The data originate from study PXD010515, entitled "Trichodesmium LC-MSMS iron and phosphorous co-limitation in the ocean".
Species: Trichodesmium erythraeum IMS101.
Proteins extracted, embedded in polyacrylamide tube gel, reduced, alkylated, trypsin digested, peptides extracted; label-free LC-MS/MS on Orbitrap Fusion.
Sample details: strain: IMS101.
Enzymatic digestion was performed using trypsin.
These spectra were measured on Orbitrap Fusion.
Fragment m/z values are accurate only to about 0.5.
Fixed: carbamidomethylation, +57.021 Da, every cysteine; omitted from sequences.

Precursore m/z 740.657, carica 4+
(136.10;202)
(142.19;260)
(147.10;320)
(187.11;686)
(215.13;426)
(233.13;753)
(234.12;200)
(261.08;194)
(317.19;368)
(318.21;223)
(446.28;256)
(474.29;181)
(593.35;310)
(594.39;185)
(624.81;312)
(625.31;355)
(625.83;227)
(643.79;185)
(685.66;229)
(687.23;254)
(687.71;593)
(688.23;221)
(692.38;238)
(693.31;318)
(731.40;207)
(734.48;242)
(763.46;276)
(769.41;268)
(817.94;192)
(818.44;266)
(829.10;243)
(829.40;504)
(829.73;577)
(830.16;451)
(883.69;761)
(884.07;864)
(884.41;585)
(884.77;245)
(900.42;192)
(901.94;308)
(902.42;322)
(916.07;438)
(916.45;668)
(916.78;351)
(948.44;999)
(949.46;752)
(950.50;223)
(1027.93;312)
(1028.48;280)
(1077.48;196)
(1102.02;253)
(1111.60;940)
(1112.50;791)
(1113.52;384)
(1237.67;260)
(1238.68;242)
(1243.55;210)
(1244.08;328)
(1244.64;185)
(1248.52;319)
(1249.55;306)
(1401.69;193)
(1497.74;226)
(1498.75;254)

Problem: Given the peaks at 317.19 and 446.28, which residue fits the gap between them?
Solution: Observed 129.09, residue mass 129.04, matched to glutamate (E).

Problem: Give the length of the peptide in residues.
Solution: 27 residues.

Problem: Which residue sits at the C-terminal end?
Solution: Lysine (K).

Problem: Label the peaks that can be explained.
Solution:
  147.10 y1
  317.19 y3
  446.28 y4
  593.35 y5
  692.38 y6
  763.46 y7
  948.44 y9
  1111.60 y10
  1248.52 y11
  624.81 y11++
  734.48 y20+++
  1243.55 y23++
  829.10 y23+++
  883.69 y24+++
  215.13 b2
  187.11 a2
  818.44 a8
  916.07 y25+++ or b17-H2O++
  136.10 immonium Y
  949.46 y9 iso1
  1112.50 y10 iso1
  1249.55 y11 iso1

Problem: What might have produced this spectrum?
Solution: {"ITPYGNISIRPSLSVLHYGQAVFEGLK": "99%"}